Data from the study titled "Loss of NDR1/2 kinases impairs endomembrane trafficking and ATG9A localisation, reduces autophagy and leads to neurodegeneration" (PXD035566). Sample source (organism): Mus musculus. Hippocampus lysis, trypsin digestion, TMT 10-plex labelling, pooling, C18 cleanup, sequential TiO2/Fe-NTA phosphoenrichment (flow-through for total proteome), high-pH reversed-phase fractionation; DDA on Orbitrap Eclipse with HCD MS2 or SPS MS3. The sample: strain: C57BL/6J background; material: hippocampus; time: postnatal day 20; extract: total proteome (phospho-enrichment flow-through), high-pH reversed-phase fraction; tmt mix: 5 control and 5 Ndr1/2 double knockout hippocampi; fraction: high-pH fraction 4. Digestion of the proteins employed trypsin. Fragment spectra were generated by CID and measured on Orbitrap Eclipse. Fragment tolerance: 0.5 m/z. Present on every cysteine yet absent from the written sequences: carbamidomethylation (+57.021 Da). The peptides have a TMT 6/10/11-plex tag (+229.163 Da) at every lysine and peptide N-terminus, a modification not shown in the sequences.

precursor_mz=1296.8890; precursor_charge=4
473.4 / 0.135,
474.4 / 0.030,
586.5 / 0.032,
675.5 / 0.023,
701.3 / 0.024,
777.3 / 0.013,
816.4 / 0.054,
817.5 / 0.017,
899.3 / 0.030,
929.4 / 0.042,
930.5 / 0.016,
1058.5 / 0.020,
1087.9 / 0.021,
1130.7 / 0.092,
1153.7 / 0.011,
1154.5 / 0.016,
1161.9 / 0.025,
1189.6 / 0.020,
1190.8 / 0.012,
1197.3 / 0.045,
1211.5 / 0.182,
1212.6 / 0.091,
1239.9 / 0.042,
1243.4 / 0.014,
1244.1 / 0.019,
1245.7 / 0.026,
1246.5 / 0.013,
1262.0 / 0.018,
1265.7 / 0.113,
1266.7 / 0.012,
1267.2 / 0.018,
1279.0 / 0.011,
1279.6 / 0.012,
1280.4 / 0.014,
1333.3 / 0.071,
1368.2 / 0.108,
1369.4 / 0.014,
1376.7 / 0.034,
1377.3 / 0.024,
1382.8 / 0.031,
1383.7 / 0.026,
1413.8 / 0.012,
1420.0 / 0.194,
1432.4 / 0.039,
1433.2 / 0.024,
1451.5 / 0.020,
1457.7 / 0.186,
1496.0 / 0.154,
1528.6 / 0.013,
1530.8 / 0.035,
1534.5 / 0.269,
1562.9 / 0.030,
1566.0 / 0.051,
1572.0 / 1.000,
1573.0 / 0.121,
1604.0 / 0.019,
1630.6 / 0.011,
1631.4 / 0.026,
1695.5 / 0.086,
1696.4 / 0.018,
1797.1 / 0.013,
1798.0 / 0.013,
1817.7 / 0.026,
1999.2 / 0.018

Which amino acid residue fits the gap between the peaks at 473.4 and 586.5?
Between the peaks lies a gap of 113.1, matching leucine or isoleucine (L/I), for which the residue mass is 113.1.

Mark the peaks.
473.4 -> y2; 586.5 -> y3; 701.3 -> y4; 816.4 -> y5; 929.4 -> y6; 1058.5 -> y7; 1451.5 -> y10; 1382.8 -> y22(2+); 1496.0 -> y36(3+); 1562.9 -> y38(3+); 675.5 -> b10(2+); 1432.4 -> b22(2+); 1566.0 -> b25(2+); 1130.7 -> b27(3+); 1211.5 -> b18(2+) or b29(3+); 474.4 -> y2 iso1; 817.5 -> y5 iso1; 930.5 -> y6 iso1

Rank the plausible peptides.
{"RITVEEALAHPYLEQYYDPTDEPVAEEPFTFDMELDDLPK": "99%"}